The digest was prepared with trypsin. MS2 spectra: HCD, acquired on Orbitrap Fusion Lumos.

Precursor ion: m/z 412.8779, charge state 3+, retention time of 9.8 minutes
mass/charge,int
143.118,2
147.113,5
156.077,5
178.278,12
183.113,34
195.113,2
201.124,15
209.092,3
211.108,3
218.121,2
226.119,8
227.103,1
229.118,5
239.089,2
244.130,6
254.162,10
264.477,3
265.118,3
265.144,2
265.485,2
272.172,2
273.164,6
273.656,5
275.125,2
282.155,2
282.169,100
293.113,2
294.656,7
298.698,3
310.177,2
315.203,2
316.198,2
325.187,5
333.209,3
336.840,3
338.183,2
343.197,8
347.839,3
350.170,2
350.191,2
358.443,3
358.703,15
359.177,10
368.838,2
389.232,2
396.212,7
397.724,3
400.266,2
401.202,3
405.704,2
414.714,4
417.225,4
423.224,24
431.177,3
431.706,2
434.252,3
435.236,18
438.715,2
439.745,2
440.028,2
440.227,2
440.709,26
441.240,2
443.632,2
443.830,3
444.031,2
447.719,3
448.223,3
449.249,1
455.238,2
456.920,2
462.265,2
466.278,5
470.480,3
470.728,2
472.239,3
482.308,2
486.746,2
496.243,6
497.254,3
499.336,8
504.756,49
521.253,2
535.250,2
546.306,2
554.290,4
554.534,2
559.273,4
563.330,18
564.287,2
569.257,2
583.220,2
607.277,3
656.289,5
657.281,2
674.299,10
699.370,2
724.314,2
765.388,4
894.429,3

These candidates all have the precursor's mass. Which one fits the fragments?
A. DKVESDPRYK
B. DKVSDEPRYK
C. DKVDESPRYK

A fits best.

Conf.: near certain, 99%
Peak annotations:
147.113  y1
310.177  y2
466.278  y3
563.330  y4
282.169  y4++
765.388  y6
894.429  y7
447.719  y7++
497.254  y8++
244.130  b2
343.197  b3
472.239  b4
559.273  b5
674.299  b6
449.249  y3-NH3
546.306  y4-NH3
273.656  y4-NH3++
438.715  y7-H2O++
226.119  b2-H2O
227.103  b2-NH3
325.187  b3-H2O
656.289  b6-H2O
315.203  a3
417.225  int. PRY
431.177  int. VESD
448.223  y7++ isotope